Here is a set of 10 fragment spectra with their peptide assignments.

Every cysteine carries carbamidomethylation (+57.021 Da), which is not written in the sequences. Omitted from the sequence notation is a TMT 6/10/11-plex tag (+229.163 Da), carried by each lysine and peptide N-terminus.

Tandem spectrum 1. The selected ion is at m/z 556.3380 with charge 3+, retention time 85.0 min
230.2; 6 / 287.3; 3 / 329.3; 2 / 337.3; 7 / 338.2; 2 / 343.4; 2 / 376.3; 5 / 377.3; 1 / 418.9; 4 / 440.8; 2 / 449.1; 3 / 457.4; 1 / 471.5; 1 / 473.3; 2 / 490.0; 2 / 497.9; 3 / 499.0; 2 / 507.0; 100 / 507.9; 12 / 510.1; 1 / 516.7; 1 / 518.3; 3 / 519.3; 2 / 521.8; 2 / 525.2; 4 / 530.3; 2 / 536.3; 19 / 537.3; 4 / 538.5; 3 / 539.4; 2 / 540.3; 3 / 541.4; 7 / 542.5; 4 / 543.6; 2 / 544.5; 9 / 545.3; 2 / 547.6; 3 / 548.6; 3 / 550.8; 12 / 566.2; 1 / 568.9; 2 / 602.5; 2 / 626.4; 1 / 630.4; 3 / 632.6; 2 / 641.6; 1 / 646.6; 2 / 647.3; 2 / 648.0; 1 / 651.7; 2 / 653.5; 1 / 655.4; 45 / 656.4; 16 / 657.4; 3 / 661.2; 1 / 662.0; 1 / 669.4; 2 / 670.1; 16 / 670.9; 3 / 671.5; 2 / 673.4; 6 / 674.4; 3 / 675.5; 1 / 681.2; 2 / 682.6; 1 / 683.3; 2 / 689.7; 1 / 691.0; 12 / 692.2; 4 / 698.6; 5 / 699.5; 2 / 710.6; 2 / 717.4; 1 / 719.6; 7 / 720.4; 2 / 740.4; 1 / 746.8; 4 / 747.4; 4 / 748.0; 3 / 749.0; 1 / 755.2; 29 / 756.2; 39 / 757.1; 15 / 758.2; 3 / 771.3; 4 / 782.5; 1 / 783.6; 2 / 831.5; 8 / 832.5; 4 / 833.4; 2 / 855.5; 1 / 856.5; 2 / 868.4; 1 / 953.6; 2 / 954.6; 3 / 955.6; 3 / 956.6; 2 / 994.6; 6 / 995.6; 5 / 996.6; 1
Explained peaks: [(507.0, "y7^2"), (691.0, "y11^2"), (287.3, "b1"), (540.3, "b4"), (655.4, "b5"), (670.1, "b9^2"), (656.4, "b5 13C")]
Match: GPGVDVNLKGPR
Estimated confidence: near certain
Not ruled out: -
Calculated mass: 1665.9932 Da
Explained intensity: 35%
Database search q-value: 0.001
Source protein: Neuroblast differentiation-associated protein AHNAK (AHNAK, Q09666)
Location: 5435-5446
Protein's organism: Homo sapiens
Residues whose order the peaks leave open: P2-V4, V6-K9, G10-R12

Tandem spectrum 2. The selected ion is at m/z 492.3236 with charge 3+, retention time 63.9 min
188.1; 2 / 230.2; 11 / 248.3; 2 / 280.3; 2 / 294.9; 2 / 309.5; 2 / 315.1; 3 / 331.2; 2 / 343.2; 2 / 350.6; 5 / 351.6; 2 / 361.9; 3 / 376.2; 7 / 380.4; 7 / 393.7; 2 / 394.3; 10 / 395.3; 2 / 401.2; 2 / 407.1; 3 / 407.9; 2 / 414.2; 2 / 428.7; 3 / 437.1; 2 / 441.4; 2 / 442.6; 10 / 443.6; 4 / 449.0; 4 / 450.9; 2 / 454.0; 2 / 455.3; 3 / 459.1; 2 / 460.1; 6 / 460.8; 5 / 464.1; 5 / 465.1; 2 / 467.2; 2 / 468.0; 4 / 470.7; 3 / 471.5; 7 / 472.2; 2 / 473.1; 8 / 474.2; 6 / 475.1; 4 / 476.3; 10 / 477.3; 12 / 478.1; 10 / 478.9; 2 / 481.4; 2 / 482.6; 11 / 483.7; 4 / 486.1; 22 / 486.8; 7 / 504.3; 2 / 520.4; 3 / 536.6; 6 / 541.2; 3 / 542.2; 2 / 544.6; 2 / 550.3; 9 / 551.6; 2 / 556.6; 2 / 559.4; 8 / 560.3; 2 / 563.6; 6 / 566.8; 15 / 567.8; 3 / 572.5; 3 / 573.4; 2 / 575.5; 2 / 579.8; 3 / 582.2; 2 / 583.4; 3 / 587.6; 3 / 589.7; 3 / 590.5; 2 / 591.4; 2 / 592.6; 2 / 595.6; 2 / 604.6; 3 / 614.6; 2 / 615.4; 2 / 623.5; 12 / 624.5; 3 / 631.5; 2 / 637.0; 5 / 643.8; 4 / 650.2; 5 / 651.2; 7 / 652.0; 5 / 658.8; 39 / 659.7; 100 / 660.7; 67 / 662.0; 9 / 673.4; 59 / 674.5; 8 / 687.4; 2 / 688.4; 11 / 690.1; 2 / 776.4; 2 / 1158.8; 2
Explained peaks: [(376.2, "y1"), (591.4, "y3"), (688.4, "y4"), (566.8, "y6^2"), (394.3, "b3^2"), (442.6, "b4^2"), (550.3, "b6^2"), (477.3, "b5-H2O^2")]
Match: LKSPSQK
Estimated confidence: very likely
Not ruled out: -
Calculated mass: 1473.9487 Da
Explained intensity: 11%
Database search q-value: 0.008
Source protein: RNA-binding protein 15 (RBM15, Q96T37)
Location: 763-769
Protein's organism: Homo sapiens
Residues whose order the peaks leave open: K2-S3, S5-Q6

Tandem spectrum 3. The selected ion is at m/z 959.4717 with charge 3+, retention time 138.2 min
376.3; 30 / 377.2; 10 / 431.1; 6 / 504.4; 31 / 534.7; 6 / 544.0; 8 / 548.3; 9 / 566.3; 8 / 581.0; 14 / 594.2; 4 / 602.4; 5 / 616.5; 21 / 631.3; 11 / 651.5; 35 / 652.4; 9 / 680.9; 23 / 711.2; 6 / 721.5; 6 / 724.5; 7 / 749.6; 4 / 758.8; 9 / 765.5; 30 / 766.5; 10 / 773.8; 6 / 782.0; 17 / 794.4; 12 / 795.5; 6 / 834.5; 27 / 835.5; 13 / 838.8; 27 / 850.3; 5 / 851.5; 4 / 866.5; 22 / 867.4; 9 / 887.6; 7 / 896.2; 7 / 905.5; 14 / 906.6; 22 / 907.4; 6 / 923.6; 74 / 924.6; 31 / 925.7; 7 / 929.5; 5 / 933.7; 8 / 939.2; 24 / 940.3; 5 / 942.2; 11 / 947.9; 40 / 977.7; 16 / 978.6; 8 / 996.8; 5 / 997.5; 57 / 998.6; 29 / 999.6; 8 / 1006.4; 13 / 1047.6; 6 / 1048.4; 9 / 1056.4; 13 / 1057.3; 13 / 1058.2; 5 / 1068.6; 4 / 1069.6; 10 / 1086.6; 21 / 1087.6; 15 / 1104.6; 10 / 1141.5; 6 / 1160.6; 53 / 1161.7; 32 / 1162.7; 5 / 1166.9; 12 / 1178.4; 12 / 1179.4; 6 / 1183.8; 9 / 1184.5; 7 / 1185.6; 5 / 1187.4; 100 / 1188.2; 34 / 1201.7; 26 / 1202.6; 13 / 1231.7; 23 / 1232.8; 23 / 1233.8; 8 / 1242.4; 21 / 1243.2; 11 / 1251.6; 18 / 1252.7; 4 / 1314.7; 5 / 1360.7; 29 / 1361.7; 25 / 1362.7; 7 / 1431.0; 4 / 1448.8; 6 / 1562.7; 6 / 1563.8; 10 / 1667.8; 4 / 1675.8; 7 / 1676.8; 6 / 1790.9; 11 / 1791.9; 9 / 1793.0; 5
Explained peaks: [(376.3, "y1"), (504.4, "y2"), (651.5, "y3"), (765.5, "y4"), (866.5, "y5"), (923.6, "y6"), (1086.6, "y7"), (544.0, "y7^2"), (1201.7, "y8"), (1314.7, "y9"), (758.8, "y11^2"), (721.5, "b4"), (834.5, "b5"), (997.5, "b6"), (1160.6, "b7"), (581.0, "b7^2"), (1231.7, "b8"), (616.5, "b8^2"), (1360.7, "b9"), (680.9, "b9^2"), (724.5, "b10^2"), (1562.7, "b11"), (782.0, "b11^2"), (1675.8, "b12"), (838.8, "b12^2"), (1790.9, "b13"), (896.2, "b13^2"), (977.7, "b14^2"), (1006.4, "b15^2"), (1056.4, "b16^2"), (1187.4, "b18^2"), (905.5, "y6-H2O"), (906.6, "y6-NH3"), (1068.6, "y7-H2O"), (1047.6, "b16-H2O^2"), (1104.6, "b17-H2O^2"), (1069.6, "y7-NH3 or y16-H2O^2"), (377.2, "y1 13C"), (652.4, "y3 13C"), (766.5, "y4 13C"), (835.5, "b5 13C"), (867.4, "y5 13C"), (907.4, "y6-NH3 13C"), (924.6, "y6 13C"), (998.6, "b6 13C"), (1087.6, "y7 13C"), (1161.7, "b7 13C"), (1202.6, "y8 13C"), (1232.8, "b8 13C"), (1361.7, "b9 13C"), (1676.8, "b12 13C"), (1791.9, "b13 13C")]
Match: ETFNLYYAESDLDYGTNFQK
Estimated confidence: near certain
Not ruled out: -
Calculated mass: 2875.3958 Da
Explained intensity: 71%
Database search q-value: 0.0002
Source protein: Ephrin type-A receptor 2 (EPHA2, P29317)
Location: 117-136
Protein's organism: Homo sapiens
Residues whose order the peaks leave open: E1-N4

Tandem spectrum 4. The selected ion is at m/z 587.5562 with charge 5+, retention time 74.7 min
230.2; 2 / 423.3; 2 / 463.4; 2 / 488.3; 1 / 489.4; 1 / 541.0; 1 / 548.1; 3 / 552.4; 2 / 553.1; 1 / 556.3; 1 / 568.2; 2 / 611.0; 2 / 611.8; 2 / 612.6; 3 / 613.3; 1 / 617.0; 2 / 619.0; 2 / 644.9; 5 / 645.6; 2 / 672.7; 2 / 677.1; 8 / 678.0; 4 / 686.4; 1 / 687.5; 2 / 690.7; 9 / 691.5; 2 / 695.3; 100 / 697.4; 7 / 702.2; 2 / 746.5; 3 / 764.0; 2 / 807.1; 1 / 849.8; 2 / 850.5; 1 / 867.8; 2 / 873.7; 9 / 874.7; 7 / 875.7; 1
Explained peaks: [(746.5, "y5"), (552.4, "y6^2"), (617.0, "y7^2"), (697.4, "y13^3")]
Match: EEKPSVSKEEKPSVSK
Estimated confidence: very likely
Not ruled out: -
Calculated mass: 2932.7459 Da
Explained intensity: 7%
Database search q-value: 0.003
Source protein: Band 4.1-like protein 2 (EPB41L2, O43491)
Location: 145-160
Protein's organism: Homo sapiens
Residues whose order the peaks leave open: E1-K3, P4-E9, P12-K16

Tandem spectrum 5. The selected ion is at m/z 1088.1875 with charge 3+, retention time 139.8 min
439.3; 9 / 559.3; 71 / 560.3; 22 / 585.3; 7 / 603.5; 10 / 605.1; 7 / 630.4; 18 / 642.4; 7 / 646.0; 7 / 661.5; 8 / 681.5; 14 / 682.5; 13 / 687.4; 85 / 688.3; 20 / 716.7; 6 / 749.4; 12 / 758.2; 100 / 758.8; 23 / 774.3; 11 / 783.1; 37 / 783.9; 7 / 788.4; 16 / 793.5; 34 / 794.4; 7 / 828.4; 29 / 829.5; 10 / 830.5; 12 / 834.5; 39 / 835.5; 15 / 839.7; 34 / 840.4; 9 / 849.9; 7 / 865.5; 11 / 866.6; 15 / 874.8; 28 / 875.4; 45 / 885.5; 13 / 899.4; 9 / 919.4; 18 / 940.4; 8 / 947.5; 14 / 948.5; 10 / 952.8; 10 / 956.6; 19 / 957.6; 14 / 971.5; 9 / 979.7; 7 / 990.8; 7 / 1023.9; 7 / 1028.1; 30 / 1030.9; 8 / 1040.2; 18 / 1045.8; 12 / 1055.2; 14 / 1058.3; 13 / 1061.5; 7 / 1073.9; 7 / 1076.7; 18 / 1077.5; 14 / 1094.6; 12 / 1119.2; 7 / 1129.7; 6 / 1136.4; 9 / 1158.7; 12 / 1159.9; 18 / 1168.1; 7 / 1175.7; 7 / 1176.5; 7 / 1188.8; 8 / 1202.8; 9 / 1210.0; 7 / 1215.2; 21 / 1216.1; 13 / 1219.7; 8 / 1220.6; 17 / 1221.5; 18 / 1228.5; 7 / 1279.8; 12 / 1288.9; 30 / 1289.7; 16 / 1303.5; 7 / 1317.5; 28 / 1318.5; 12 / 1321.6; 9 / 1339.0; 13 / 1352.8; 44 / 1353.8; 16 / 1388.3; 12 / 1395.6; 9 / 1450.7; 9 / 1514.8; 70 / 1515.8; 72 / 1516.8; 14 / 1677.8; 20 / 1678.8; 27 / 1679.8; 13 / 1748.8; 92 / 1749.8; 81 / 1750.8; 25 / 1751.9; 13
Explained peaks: [(559.3, "y5"), (630.4, "y6"), (687.4, "y7"), (834.5, "y8"), (947.5, "y9"), (1076.7, "y10"), (1175.7, "y11"), (1289.7, "y12"), (1514.8, "y14"), (758.2, "y14^2"), (793.5, "y15^2"), (849.9, "y16^2"), (971.5, "y18^2"), (603.5, "b4"), (788.4, "b6"), (919.4, "b7"), (1220.6, "b9"), (1321.6, "b10"), (783.1, "b12^2"), (1677.8, "b13"), (1748.8, "b14"), (1158.7, "b19^2"), (1215.2, "b20^2"), (1288.9, "b21^2"), (1317.5, "b22^2"), (1352.8, "b23^2"), (585.3, "b4-H2O"), (642.4, "b5-H2O"), (1303.5, "b10-H2O"), (1279.8, "b21-H2O^2"), (560.3, "y5 13C"), (688.3, "y7 13C"), (835.5, "y8 13C"), (948.5, "y9 13C"), (1515.8, "y14 13C"), (1749.8, "b14 13C")]
Match: GCGVGQMDWTQDLAPQNVELFGAPSEAR
Estimated confidence: near certain
Not ruled out: -
Calculated mass: 3261.5386 Da
Explained intensity: 57%
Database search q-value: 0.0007
Source protein: 182 kDa tankyrase-1-binding protein (TNKS1BP1, Q9C0C2)
Location: 1336-1363
Protein's organism: Homo sapiens
Residues whose order the peaks leave open: G1-V4, G5-Q6, D8-W9, Q11-D12, P15-Q16, P24-R28

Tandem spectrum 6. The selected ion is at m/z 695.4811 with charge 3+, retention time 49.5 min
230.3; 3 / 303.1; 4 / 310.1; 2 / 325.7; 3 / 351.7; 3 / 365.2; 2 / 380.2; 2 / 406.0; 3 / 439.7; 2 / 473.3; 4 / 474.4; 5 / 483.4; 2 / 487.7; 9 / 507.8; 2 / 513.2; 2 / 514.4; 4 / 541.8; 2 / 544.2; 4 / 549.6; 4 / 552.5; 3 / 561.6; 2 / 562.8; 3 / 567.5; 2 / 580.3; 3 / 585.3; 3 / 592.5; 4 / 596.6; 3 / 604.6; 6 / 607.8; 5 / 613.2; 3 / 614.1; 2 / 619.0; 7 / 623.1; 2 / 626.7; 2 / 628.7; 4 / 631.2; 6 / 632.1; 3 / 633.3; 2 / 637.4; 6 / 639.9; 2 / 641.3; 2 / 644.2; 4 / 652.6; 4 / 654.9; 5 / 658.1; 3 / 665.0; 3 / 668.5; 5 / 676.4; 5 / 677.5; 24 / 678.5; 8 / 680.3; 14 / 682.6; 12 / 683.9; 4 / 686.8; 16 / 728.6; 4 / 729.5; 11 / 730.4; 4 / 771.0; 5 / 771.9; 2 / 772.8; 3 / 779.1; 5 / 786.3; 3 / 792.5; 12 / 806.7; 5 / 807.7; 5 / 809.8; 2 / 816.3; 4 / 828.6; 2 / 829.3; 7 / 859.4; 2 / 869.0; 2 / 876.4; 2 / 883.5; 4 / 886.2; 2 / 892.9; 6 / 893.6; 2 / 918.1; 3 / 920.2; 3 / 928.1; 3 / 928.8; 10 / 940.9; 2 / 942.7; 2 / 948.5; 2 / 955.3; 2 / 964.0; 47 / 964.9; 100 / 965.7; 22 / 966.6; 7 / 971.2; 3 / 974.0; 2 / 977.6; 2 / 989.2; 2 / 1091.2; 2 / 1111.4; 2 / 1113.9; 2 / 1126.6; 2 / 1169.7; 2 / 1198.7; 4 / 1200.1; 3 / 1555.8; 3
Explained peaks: [(473.3, "y2"), (729.5, "b3"), (592.5, "b5^2"), (806.7, "b7^2"), (730.4, "b3 13C")]
Match: AAKPKKAPK
Estimated confidence: very likely
Not ruled out: -
Calculated mass: 2083.4219 Da
Explained intensity: 5%
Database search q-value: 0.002
Source protein: Histone H1.4 (H1-4, P10412)
Location: 178-186
Protein's organism: Homo sapiens
Residues whose order the peaks leave open: A1-K3, P4-K5, K6-A7, P8-K9

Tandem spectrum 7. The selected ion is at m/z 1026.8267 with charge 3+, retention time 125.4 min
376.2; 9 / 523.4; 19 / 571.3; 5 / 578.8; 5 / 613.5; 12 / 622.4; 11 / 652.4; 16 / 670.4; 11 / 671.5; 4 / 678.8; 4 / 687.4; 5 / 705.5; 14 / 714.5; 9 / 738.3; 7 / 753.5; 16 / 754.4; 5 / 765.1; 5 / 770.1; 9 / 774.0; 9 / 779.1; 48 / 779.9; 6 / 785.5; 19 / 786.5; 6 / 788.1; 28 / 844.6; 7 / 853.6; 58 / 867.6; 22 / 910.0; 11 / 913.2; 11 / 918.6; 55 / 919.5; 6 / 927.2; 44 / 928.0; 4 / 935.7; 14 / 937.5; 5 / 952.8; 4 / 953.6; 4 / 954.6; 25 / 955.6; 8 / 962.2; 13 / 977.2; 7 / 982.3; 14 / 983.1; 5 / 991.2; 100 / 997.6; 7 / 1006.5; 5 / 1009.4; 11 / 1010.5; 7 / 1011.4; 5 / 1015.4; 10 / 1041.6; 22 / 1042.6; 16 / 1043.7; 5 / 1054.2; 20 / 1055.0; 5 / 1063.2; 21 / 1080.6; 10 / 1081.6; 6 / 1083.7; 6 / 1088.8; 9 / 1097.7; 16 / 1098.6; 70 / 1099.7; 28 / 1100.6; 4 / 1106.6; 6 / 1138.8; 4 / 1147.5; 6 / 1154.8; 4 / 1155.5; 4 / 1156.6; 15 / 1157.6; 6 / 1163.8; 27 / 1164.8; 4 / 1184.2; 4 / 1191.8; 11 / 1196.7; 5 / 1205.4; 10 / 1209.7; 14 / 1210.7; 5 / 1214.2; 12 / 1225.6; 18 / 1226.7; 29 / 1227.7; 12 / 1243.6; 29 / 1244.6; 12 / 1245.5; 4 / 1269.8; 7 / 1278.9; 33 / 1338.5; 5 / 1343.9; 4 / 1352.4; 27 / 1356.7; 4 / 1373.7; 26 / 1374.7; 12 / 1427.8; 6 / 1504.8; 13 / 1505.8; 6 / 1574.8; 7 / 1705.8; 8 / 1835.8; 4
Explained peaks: [(376.2, "y1"), (523.4, "y2"), (652.4, "y3"), (753.5, "y4"), (867.6, "y5"), (954.6, "y6"), (1041.6, "y7"), (1098.6, "y8"), (1226.7, "y9"), (1373.7, "y10"), (687.4, "y10^2"), (1504.8, "y11"), (918.6, "y14^2"), (962.2, "y15^2"), (1083.7, "y17^2"), (1147.5, "y18^2"), (571.3, "b3"), (670.4, "b4"), (785.5, "b5"), (1156.6, "b8"), (578.8, "b8^2"), (1243.6, "b9"), (622.4, "b9^2"), (1427.8, "b11"), (714.5, "b11^2"), (1574.8, "b12"), (788.1, "b12^2"), (1705.8, "b13"), (853.6, "b13^2"), (927.2, "b14^2"), (991.2, "b15^2"), (1063.2, "b17^2"), (1106.6, "b18^2"), (1163.8, "b19^2"), (1214.2, "b20^2"), (1278.9, "b21^2"), (1352.4, "b22^2"), (937.5, "y6-NH3"), (1080.6, "y8-H2O"), (1209.7, "y9-NH3"), (1356.7, "y10-NH3"), (1225.6, "b9-H2O"), (705.5, "b11-H2O^2"), (779.1, "b12-H2O^2"), (1054.2, "b17-H2O^2"), (1097.7, "b18-H2O^2"), (1205.4, "y19^2 or b20-H2O^2"), (671.5, "b4 13C"), (754.4, "y4 13C"), (786.5, "b5 13C"), (955.6, "y6 13C"), (1099.7, "y8 13C"), (1157.6, "b8 13C"), (1210.7, "y9-NH3 13C"), (1227.7, "y9 13C"), (1244.6, "b9 13C"), (1374.7, "y10 13C"), (1505.8, "y11 13C")]
Match: FGHVDQENSPSFMFQGSSNTEFK
Estimated confidence: near certain
Not ruled out: -
Calculated mass: 3077.4595 Da
Explained intensity: 79%
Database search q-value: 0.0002
Source protein: E3 SUMO-protein ligase RanBP2 (RANBP2, P49792)
Location: 1861-1883
Protein's organism: Homo sapiens
Residues whose order the peaks leave open: F1-H3, E7-N8, P10-S11

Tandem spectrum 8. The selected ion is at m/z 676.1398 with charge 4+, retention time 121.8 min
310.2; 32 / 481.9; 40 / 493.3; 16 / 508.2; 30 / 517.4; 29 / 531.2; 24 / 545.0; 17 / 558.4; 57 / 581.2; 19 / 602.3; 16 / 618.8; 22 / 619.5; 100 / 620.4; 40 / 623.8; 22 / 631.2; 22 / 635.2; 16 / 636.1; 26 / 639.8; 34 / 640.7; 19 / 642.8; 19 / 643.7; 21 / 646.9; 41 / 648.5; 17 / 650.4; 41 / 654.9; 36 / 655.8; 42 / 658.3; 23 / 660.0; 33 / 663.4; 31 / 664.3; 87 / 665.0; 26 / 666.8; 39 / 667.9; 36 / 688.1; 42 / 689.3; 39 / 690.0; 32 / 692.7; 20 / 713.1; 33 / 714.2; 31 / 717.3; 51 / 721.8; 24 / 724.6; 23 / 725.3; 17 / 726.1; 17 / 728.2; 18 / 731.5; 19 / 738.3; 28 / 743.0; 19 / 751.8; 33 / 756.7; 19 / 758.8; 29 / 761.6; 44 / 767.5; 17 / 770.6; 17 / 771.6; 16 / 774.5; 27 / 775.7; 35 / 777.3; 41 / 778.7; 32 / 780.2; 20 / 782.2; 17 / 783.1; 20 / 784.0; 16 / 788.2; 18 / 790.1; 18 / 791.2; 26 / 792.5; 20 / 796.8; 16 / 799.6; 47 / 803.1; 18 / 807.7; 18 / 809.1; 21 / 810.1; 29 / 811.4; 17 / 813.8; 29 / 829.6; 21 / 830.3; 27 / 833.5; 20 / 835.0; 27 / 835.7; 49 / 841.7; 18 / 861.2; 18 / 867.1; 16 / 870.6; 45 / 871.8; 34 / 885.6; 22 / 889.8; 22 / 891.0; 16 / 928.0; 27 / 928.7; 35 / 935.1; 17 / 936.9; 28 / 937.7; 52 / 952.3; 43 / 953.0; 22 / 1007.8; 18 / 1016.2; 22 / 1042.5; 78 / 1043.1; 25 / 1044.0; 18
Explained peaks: [(619.5, "y5"), (829.6, "y7"), (835.0, "y15^2"), (870.6, "y16^2"), (952.3, "y17^2"), (1016.2, "y18^2"), (558.4, "b3"), (799.6, "b5"), (738.3, "b11^2"), (1042.5, "b17^2"), (620.4, "y5 13C")]
Match: TNILQYASTRPPTLSPIPHIPR
Estimated confidence: very likely
Not ruled out: -
Calculated mass: 2700.5278 Da
Explained intensity: 18%
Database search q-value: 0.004
Source protein: Retinoblastoma-associated protein (RB1, P06400)
Location: 766-787
Protein's organism: Homo sapiens
Residues whose order the peaks leave open: T1-I3, S8-P11, P12-S15, P16-I17, P18-R22

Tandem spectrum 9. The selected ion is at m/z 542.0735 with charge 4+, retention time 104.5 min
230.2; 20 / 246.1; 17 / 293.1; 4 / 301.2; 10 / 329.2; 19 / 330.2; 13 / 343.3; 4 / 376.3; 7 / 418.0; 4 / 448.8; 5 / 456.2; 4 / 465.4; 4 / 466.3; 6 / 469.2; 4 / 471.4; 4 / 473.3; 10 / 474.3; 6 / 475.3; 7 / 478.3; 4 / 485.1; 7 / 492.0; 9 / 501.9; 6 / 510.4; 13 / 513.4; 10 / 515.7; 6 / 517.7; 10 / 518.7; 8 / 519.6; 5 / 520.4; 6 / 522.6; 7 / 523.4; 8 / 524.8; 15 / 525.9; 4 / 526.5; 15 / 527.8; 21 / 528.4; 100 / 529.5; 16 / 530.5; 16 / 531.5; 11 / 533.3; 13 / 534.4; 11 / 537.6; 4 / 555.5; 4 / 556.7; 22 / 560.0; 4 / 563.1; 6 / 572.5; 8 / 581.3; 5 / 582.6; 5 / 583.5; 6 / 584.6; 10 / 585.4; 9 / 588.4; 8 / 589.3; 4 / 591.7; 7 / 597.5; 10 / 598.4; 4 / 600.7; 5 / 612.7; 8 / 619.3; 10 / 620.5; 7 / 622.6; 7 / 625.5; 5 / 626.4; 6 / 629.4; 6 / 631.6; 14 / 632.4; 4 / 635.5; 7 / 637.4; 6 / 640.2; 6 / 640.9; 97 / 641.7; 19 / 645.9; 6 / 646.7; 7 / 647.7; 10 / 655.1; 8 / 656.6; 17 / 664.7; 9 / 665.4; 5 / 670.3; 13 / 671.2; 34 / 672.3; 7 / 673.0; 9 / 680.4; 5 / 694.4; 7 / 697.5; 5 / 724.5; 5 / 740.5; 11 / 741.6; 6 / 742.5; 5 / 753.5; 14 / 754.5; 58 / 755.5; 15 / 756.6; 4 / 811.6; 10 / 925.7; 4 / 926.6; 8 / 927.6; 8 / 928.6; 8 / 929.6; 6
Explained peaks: [(246.1, "y2"), (492.0, "b8^2"), (640.9, "b16^3"), (664.7, "b17^3"), (527.8, "y9^2 or b13^3"), (556.7, "b9^2 or y16^3"), (656.6, "y11^2 or b11^2")]
Match: RLGIGGAQELSLRPLEAR
Estimated confidence: very likely
Not ruled out: -
Calculated mass: 2164.2643 Da
Explained intensity: 17%
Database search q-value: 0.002
Source protein: Phostensin (PPP1R18, Q6NYC8)
Location: 153-170
Protein's organism: Homo sapiens
Residues whose order the peaks leave open: R1-Q8, E9-E16

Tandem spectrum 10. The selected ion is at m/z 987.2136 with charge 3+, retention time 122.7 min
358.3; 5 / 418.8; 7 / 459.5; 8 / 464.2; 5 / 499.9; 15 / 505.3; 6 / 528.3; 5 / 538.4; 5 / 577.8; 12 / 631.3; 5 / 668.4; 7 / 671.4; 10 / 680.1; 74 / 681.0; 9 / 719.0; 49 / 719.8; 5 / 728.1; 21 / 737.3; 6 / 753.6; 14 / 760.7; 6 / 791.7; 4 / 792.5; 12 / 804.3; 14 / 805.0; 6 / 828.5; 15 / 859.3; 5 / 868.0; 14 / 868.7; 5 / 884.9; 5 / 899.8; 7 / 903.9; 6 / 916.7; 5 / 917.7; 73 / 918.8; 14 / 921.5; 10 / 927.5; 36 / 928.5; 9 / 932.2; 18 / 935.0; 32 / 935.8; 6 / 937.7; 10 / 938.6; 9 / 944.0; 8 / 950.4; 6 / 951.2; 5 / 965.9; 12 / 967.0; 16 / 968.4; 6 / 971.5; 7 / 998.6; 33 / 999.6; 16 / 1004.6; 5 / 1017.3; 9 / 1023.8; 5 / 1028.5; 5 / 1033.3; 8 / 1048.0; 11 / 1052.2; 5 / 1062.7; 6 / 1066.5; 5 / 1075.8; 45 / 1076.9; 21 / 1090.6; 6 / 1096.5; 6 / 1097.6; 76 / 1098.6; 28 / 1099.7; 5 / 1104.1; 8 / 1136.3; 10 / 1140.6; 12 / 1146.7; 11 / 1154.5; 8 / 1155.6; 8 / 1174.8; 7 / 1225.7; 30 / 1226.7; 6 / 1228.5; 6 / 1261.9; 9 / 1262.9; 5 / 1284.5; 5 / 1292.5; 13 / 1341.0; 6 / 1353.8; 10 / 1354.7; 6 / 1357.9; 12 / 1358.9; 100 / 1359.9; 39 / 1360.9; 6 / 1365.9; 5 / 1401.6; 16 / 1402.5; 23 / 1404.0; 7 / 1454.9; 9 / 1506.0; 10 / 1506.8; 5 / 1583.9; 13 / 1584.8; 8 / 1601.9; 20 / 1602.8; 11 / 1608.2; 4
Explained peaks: [(917.7, "y4"), (459.5, "y4^2"), (1075.8, "y6"), (1174.8, "y7"), (1261.9, "y8"), (1358.9, "y9"), (680.1, "y9^2"), (1506.0, "y10"), (753.6, "y10^2"), (804.3, "y11^2"), (868.0, "y12^2"), (932.2, "y14^2"), (1017.3, "y16^2"), (1146.7, "y18^2"), (1228.5, "y19^2"), (1292.5, "y20^2"), (505.3, "b2"), (668.4, "b3"), (828.5, "b4"), (927.5, "b5"), (998.6, "b6"), (499.9, "b6^2"), (1097.6, "b7"), (1225.7, "b9"), (1353.8, "b10"), (1454.9, "b11"), (728.1, "b11^2"), (1601.9, "b12"), (899.8, "y4-H2O"), (1341.0, "y9-H2O"), (719.0, "b11-H2O^2"), (1583.9, "b12-H2O"), (792.5, "b12-H2O^2"), (918.8, "y4 13C"), (928.5, "b5 13C"), (999.6, "b6 13C"), (1076.9, "y6 13C"), (1098.6, "b7 13C"), (1226.7, "b9 13C"), (1262.9, "y8 13C"), (1354.7, "b10 13C"), (1359.9, "y9 13C"), (1506.8, "y10 13C"), (1584.8, "b12-H2O 13C"), (1602.8, "b12 13C")]
Match: FQYCVAVGAQTFPSVSAPSKK
Estimated confidence: near certain
Not ruled out: -
Calculated mass: 2958.6246 Da
Explained intensity: 69%
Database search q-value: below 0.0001
Source protein: Double-stranded RNA-specific adenosine deaminase (ADAR, P55265)
Location: 646-666
Protein's organism: Homo sapiens
Residues whose order the peaks leave open: G8-A9, S16-A17, P18-K21

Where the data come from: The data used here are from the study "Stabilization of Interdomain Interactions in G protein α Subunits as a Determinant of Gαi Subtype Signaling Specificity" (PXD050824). Origin (species): Homo sapiens. Cleaved with trypsin. MS instrument: Orbitrap Fusion | fragmentation: CID. Fragments were measured at unit resolution, so match them within 0.5 m/z.